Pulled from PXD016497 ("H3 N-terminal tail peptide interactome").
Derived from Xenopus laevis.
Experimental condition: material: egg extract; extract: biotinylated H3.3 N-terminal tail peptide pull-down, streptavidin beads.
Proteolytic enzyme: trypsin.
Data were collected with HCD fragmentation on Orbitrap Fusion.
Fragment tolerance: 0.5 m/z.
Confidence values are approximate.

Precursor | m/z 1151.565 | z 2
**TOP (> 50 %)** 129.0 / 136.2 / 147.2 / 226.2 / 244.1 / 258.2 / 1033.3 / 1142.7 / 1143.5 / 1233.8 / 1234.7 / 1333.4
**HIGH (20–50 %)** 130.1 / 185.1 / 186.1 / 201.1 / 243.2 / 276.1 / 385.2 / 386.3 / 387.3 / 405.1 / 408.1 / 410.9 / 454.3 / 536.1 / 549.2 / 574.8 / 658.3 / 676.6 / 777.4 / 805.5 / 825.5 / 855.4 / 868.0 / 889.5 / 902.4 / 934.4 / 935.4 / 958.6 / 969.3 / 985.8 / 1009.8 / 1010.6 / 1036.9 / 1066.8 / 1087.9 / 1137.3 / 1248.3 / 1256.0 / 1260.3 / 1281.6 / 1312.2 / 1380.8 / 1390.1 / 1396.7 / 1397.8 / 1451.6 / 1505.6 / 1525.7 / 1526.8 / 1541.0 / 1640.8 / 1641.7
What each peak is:
y1-H2O 129.0
Y immonium 136.2
y1 147.2
y2 276.1
b4 385.2
y3 405.1
y4 536.1
b7 777.4
b8-NH3 889.5
y14^2+ 902.4
y7 934.4
parent-H2O^2+ 1142.7
y11 1396.7
y11 iso1 1397.8
y12 1525.7
y13 1640.8
y13 iso1 1641.7
Best match: IGITNYDEYSLVREIMEEK
How sure: 99%
Also possible: none
Calculated monoisotopic mass: 2301.1199 Da
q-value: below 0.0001
Precursor neutral mass: 2301.115 Da